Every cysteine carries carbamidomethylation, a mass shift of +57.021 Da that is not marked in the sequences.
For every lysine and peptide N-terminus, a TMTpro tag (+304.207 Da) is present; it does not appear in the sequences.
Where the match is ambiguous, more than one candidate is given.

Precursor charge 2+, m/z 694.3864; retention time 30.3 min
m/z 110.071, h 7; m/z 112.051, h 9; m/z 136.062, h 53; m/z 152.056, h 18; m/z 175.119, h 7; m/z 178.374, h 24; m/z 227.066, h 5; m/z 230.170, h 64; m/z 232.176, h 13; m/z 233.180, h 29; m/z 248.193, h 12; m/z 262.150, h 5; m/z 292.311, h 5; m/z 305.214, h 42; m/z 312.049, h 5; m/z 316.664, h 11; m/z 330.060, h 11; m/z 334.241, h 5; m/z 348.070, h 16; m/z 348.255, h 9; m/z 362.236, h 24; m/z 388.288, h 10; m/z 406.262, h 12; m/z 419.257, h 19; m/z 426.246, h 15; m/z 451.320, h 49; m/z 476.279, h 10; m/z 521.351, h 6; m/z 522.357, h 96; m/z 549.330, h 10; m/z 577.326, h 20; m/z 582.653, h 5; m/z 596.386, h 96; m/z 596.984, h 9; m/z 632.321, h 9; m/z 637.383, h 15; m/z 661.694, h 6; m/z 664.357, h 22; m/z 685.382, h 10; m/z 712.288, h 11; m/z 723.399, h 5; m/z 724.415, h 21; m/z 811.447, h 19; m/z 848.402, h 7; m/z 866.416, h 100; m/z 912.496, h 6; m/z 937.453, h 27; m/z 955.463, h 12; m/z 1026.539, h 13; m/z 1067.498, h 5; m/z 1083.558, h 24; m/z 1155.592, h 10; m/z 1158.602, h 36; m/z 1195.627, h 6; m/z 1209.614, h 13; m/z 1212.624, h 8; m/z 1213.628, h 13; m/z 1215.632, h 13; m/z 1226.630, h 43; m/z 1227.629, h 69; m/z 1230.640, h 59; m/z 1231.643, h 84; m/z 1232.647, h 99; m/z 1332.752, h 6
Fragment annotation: 451.320 is y1 +K, 522.357 is y2 +A, 637.383 is y3 +D, 724.415 is y4 +S, 811.447 is y5 +S, 912.496 is y6 +T, 1026.539 is y8 +GG, 362.236 is b1 +G, 419.257 is b2 +G, 476.279 is b3 +G, 577.326 is b4 +T, 664.357 is b5 +S, 866.416 is b7 +SD, 937.453 is b8 +A, 848.402 is b7-H2O, 334.241 is a1, 549.330 is a4, 685.382 is precursor-H2O 2+, 305.214 is intact tag
First choice: GGGTSSDAK
P(correct): 0.99
Chemical formula: C45[13C]14H100N12[15N]4O21; Matched intensity: 34%; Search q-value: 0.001; Source protein: Hypoxia up-regulated protein 1 (Hyou1, Q9JKR6); Protein positions: 586-594; Specificity: one end was not made by the enzyme

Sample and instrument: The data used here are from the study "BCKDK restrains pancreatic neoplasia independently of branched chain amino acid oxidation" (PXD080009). The material is from Mus musculus. Sample conditions: material: pancreas tissue; extract: phosphopeptide enrichment (Fe-NTA). Protein digestion was performed with trypsin. Which instrument and fragmentation? Orbitrap Fusion Lumos and HCD.